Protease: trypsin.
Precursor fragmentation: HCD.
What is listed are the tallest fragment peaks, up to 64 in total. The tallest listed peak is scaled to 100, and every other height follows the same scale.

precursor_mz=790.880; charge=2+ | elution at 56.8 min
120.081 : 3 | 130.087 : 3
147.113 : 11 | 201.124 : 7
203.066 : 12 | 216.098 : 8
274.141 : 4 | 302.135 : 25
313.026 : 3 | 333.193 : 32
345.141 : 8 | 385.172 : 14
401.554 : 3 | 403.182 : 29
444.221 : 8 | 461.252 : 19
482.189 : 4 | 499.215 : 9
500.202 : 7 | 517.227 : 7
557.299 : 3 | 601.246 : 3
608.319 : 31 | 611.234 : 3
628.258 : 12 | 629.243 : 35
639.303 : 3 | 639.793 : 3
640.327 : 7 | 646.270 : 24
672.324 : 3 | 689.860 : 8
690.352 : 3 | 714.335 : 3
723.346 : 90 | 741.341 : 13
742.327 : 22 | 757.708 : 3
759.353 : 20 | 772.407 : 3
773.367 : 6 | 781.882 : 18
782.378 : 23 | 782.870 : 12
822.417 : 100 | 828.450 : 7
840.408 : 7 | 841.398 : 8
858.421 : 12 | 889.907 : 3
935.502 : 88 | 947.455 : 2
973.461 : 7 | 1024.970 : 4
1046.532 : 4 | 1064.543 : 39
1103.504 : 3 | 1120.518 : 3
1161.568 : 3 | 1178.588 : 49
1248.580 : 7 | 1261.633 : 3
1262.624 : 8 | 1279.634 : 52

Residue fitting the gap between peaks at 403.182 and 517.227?
Taking the difference yields 114.045, in agreement with asparagine (N), residue mass 114.043.

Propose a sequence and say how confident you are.
SDVTNQ[+0.9840]LVDFQWK
Certainty: 90%

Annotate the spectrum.
120.081  F immonium
130.087  y1-17
147.113  y1
201.124  int(VT)
203.066  b2
216.098  int(TN)
274.141  a3
302.135  b3
333.193  y2
345.141  int(TNQ[+0.9840])
385.172  b4-18
403.182  b4
444.221  y3-17
461.252  y3
499.215  b5-18
500.202  b5-17
517.227  b5
608.319  y4
628.258  b6-18
629.243  b6-17
640.327  y10^2
646.270  b6
689.860  y11^2
723.346  y5
741.341  b7-18
742.327  b7-17
759.353  b7
781.882  parent-18^2
782.378  parent-17^2
822.417  y6
840.408  b8-18
841.398  b8-17
858.421  b8
935.502  y7
1046.532  y8-18
1064.543  y8
1120.518  b10
1161.568  y9-17
1178.588  y9
1248.580  b11
1261.633  y10-18
1279.634  y10